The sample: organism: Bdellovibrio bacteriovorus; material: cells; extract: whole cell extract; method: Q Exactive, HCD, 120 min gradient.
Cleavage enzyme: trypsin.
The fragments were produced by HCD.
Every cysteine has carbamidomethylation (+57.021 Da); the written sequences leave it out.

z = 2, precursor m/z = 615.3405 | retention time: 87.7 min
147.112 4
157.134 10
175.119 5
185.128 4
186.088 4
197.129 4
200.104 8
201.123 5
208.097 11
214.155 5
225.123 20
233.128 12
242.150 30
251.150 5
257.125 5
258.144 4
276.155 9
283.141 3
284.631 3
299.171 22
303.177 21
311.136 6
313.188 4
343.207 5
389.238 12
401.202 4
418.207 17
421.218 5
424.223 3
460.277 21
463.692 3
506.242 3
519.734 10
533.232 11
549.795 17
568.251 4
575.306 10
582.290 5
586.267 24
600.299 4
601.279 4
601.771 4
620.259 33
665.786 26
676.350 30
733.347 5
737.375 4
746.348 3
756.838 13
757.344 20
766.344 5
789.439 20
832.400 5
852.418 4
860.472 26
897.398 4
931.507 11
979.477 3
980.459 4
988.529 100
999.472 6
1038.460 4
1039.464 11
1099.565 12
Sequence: LQGAALTDALEK - confident
Mods: none
Formula: C53H92N14O19
Theoretical neutral mass: 1228.6663 Da
Precursor mass error: +0.1 ppm
Matched intensity: 55%
Species: Bdellovibrio bacteriovorus
Fragment annotation:
y1 147.11
y2 276.16
y3 389.24
y4 460.28
y5 575.31
y6 676.35
y7 789.44
y8 860.47
y9 931.51
y10 988.53
b2 242.15
b3 299.17
y2-H2O 258.14
y11-NH3 1099.57
y11-H2O^2+ 549.80
b2-NH3 225.12
b5-NH3 424.22
a2 214.16
AL-CO internal 157.13
AL internal 185.13
QG internal 186.09
GAA internal 200.10
QGA internal 257.13
GAAL internal 313.19
ALTD internal 401.20